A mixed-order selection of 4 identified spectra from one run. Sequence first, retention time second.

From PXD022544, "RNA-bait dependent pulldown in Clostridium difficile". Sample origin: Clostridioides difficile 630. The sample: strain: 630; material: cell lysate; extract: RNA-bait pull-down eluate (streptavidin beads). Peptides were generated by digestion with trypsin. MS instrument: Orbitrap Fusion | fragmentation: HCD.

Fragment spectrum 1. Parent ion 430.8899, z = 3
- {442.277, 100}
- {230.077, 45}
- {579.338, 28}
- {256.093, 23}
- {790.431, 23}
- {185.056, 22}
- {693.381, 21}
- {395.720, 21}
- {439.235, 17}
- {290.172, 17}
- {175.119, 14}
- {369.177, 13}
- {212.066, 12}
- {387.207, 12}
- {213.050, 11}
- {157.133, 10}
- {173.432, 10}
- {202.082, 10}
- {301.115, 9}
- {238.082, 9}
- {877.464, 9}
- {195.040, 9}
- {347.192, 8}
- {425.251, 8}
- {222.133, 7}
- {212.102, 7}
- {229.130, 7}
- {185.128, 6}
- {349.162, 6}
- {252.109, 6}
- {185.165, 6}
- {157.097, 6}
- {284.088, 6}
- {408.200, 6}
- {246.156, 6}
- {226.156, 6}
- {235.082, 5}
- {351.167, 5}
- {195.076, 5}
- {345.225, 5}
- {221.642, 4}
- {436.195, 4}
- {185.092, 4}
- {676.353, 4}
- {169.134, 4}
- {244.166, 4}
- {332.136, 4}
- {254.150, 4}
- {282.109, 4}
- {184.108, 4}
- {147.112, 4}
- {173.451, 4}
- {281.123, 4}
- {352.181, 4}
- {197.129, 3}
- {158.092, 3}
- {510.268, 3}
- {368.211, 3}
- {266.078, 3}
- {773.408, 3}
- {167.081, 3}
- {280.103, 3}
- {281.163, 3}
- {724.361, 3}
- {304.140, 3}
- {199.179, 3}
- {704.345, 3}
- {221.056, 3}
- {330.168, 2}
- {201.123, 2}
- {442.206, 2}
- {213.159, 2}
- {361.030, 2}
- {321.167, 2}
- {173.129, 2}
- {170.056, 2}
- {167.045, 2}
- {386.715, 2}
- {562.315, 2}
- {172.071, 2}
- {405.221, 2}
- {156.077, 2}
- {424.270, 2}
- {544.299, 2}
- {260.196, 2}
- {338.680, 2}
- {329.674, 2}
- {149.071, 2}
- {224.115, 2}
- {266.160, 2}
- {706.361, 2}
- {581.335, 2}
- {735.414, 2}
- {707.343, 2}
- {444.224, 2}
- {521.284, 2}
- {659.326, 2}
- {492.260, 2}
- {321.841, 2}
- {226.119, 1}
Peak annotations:
y1 +R	175.119
y2 +A	246.156
y3 +V	345.225
y4 +P	442.277
y4++	221.642
y5 +H	579.338
y5++	290.172
y6 +N	693.381
y6++	347.192
y7 +P	790.431
y7++	395.720
y8 +S	877.464
y8++	439.235
b2 +DN	230.077
b3 +A	301.115
y1-NH3	158.092
y2-NH3	229.130
y4-H2O	424.270
y4-NH3	425.251
y5-NH3	562.315
y6-NH3	676.353
y6-NH3++	338.680
y7-NH3	773.408
y7-NH3++	387.207
b2-H2O	212.066
b2-NH3	213.050
b3-NH3	284.088
a2	202.082
internal SP-CO	157.097
internal AL-CO	157.133
internal SP-H2O	167.081
internal PV-CO	169.134
internal LS-CO	173.129
internal PN-CO	184.108
internal SP	185.092
internal AL	185.128
internal PV	197.129
internal LS	201.123
internal PN	212.102
internal NH-CO	224.115
internal NH	252.109
internal PNH	349.162
internal SPNH	436.195
Shortlist:
  DNALSPNHPVAR | confident
Elution time: 19.2 minutes

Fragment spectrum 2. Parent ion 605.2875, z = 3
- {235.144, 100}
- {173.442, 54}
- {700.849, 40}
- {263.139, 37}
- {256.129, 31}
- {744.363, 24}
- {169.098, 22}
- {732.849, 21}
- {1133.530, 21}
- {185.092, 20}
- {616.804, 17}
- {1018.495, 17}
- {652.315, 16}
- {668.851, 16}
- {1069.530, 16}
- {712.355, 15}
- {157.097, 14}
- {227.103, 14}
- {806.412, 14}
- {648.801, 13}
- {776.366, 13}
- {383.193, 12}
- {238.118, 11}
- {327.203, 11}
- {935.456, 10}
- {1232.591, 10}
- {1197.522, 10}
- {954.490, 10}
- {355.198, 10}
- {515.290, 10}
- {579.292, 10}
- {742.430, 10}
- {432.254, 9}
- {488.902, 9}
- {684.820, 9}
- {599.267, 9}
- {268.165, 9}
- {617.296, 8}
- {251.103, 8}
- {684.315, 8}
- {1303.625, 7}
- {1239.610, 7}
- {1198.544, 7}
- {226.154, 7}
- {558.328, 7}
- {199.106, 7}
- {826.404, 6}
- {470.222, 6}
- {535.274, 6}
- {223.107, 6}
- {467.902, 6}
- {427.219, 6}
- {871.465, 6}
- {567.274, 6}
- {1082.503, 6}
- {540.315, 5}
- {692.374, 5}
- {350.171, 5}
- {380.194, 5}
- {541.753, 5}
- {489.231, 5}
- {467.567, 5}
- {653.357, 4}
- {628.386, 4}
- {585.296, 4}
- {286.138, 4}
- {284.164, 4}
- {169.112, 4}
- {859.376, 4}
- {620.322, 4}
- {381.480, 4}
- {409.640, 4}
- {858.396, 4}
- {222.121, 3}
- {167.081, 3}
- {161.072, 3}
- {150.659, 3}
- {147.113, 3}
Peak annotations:
y1 +K	147.113
y3 +RE	432.254
y4 +M(+15.99)	579.292
y5 +I	692.374
y6 +N	806.412
y7 +E	935.456
y8 +M(+15.99)	1082.503
y8++	541.753
y9 +D	1197.522
y9++	599.267
y10++ +V	648.801
y11++ +A	684.315
y12++ +P	732.849
y12+++	488.902
y13++ +S	776.366
b2 +VY	263.139
b3 +S	350.171
y4-CH4SO	515.290
y7-CH4SO	871.465
y8-CH4SO	1018.495
y9-CH4SO	1133.530
y10-CH4SO	1232.591
y10-CH4SO++	616.804
y11-CH4SO	1303.625
y11-CH4SO++	652.315
y12-CH4SO++	700.849
y13-CH4SO++	744.363
a2	235.144
internal SPA-H2O	238.118
internal SPA	256.129
internal PAV	268.165
internal AVD	286.138
internal SPAV	355.198
internal PAVD	383.193
y11++ isotope	684.820
Shortlist:
  VYSPAVDM(+15.99)ENIM(+15.99)REK | confident
Elution time: 21.6 minutes

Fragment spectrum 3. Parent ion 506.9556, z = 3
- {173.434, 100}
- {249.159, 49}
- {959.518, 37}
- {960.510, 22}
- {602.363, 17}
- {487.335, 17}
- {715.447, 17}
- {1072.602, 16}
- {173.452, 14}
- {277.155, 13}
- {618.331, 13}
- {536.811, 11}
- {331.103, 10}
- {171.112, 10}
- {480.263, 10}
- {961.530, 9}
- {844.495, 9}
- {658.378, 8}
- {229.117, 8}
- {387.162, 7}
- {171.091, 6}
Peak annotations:
y4	487.335
y5 +D	602.363
y6 +I	715.447
y7 +E	844.495
y8 +D	959.518
y8++	480.263
y9 +I	1072.602
y10++ +Y	618.331
b2 +GI	171.112
Shortlist:
  GIIYIDEIDKIAR | confident
Elution time: 32.3 minutes

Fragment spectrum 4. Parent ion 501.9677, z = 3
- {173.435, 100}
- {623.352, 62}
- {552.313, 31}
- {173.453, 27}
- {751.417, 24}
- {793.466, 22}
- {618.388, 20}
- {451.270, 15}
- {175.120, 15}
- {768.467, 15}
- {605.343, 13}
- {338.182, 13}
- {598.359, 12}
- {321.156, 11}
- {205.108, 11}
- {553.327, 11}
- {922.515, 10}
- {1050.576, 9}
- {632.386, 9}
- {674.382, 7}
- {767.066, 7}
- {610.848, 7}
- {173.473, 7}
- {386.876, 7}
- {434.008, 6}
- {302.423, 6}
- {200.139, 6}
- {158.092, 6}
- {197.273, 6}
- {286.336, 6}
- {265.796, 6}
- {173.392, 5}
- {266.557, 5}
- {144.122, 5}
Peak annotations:
y1 +R	175.120
y2 +Y	338.182
y3 +L	451.270
y4 +T	552.313
y5 +A	623.352
y7 +GL	793.466
b6	598.359
b8 +IG	768.467
y1-NH3	158.092
y2-NH3	321.156
y5-H2O	605.343
internal AK	200.139
Shortlist:
  IAKDLGIGLATLYR | confident
Elution time: 31.1 minutes